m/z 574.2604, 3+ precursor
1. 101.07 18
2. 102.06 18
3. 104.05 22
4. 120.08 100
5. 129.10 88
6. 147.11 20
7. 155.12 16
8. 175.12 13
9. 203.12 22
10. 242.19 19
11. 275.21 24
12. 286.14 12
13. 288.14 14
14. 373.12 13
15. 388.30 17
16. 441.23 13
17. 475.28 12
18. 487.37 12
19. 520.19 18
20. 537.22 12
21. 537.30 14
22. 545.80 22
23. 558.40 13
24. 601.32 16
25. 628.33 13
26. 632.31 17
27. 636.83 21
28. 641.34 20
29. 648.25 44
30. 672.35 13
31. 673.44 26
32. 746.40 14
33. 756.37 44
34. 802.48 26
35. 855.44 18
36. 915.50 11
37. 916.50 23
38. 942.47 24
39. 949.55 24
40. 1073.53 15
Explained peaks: 175.12 y1; 441.23 y3; 641.34 y5; 756.37 y6; 855.44 y7; 942.47 y8; 1073.53 y9; 373.12 b4; 520.19 b5; 648.25 b6; 101.07 imm. Q; 102.06 imm. E; 104.05 imm. M; 120.08 imm. F
Candidate peptides:
1. M[Oxidation]GAD[Dehydrated]FQMSVDSIHER (85%)
Elemental formula: C71H109N21O25S2 | Error: +14.4 ppm | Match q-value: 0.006 | Observed mass: 1719.759 Da | Stretches of unproven order: M1-D4, S11-I12, H13-E14

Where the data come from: Sample details: material: bacterial cells; medium: meat simulation medium; time: exponential growth phase. The protease used was trypsin. Run on Q Exactive HF-X, fragmented with HCD.